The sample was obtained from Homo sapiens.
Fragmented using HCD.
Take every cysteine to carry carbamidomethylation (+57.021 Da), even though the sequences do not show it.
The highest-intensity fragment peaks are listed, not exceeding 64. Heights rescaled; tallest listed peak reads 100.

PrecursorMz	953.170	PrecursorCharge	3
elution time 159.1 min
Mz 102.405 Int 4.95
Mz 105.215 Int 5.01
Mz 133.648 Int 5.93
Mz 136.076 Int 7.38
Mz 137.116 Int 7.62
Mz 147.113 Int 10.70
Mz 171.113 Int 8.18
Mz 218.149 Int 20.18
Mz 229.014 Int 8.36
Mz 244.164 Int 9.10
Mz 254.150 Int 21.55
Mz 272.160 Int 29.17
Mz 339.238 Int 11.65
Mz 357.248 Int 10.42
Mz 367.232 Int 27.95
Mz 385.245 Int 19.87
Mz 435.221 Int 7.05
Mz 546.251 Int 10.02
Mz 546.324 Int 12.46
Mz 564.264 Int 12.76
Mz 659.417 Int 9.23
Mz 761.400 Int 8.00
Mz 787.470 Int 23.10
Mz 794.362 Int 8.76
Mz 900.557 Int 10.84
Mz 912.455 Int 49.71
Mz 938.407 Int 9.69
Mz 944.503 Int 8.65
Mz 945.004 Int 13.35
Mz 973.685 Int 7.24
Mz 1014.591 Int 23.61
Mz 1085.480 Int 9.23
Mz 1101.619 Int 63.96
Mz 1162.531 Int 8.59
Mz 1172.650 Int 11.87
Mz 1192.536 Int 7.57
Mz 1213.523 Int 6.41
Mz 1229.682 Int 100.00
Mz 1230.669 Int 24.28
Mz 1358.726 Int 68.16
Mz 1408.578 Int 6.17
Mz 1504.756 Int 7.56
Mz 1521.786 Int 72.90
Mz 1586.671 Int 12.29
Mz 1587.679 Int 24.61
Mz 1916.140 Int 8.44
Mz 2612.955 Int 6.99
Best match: (+43.01)-KYFRDAKIGTIYEGASNIQLNTIAK
Reliability: 90%
Bond coverage: 12 of 24
Protein's organism: Homo sapiens
Measured neutral mass: 2856.488 Da
Residues whose order the peaks leave open: K1-I11, N21-I23
Annotation: y12+ = 1229.68 | y14+ = 1521.79 | y13+ = 1358.73 | y10+ = 1101.62 | int. IGT = 272.16 | y9+ = 1014.59 | y7+ = 787.47 | int. IGT-H2O = 254.15 | y2+ = 218.15 | int. IGTI = 385.25 | y18-NH3++ = 945.00 | y5+ = 546.32 | y11+ = 1172.65 | y8+ = 900.56 | y1+ = 147.11 | y6+ = 659.42 | y18-H2O++ = 944.50 | int. IG = 171.11 | y14++ = 761.40 | y14-NH3+ = 1504.76 | Y immonium = 136.08 | int. GTIY = 435.22